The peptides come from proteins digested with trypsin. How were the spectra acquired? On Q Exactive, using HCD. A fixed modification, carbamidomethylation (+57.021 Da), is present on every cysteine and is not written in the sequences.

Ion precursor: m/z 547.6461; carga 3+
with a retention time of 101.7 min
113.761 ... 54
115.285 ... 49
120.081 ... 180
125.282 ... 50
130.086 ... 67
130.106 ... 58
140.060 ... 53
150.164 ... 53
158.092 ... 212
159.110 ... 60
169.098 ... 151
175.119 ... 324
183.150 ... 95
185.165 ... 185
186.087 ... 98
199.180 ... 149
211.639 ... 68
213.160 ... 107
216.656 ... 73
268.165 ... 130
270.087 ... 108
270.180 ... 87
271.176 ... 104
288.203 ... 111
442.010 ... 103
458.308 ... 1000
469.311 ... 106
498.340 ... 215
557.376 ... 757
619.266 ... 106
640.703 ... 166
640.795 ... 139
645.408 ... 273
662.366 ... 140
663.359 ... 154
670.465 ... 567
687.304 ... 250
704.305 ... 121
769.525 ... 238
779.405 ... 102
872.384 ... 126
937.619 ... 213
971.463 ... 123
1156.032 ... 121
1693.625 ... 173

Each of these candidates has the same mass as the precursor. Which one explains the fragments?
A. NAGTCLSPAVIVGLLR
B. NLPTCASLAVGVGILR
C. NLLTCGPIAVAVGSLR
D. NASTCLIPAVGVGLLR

NAGTCLSPAVIVGLLR, labeled A.

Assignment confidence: near certain, 99%
Identified fragments:
  175.119 y1+
  288.203 y2+
  458.308 y4+
  557.376 y5+
  670.465 y6+
  769.525 y7+
  937.619 y9+
  469.311 y9++
  186.087 b2+
  704.305 b7+
  872.384 b9+
  971.463 b10+
  271.176 y2-NH3+
  158.092 a2+
  169.098 internal PA
  185.165 internal VI-CO
  213.160 internal VI
  268.165 internal PAV
  270.180 internal IVG